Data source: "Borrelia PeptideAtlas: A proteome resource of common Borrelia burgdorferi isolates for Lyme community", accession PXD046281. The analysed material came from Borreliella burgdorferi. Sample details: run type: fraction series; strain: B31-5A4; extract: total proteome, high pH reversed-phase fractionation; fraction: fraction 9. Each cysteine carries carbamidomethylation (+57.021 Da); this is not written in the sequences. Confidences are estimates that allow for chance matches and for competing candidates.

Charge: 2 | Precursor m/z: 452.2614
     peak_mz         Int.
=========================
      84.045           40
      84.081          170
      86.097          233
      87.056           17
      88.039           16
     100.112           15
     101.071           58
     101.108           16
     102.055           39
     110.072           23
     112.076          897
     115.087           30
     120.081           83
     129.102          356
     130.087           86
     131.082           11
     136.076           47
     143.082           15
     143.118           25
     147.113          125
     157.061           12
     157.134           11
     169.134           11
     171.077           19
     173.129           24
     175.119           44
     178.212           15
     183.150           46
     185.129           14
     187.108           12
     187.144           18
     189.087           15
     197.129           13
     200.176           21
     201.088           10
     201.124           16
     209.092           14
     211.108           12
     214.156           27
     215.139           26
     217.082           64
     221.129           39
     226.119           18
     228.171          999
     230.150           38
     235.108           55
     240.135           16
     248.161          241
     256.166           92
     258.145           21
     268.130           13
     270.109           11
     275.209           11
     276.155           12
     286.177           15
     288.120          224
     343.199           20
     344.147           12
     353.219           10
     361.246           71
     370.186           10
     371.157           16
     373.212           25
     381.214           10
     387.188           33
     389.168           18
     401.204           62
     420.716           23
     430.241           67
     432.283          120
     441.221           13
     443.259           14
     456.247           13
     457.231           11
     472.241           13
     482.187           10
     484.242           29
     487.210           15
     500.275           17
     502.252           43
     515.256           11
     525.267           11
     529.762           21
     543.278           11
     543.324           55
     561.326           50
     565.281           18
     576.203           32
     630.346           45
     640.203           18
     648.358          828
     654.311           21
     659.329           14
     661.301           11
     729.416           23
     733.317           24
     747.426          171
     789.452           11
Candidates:
- VKN[Deamidated]ELTAK [95%]
Modified residues: deamidation on N3; Elemental formula: C39H70N10O14; Monoisotopic mass: 902.5073 Da; Mass error: +1.0 ppm; Explained intensity: 36%; Observed mass: 902.508 Da; Order not fixed by the main ion series: V1-K2, L5-A7
Interpreted peaks: {"immonium E-H2O": 84.045, "immonium K-NH3": 84.081, "immonium L/I": 86.097, "immonium K": 101.108, "immonium E": 102.055, "y(1)-H2O": 129.102, "y(1)-NH3": 130.087, "y(1)": 147.113, "a(2)": 200.176, "y(2)-NH3": 201.124, "b(2)": 228.171, "LTA internal": 286.177, "b(3)": 343.199, "y(4)": 432.283, "precursor-H2O++": 443.259, "b(4)": 472.241, "y(5)": 561.326, "y(6)-NH3": 659.329}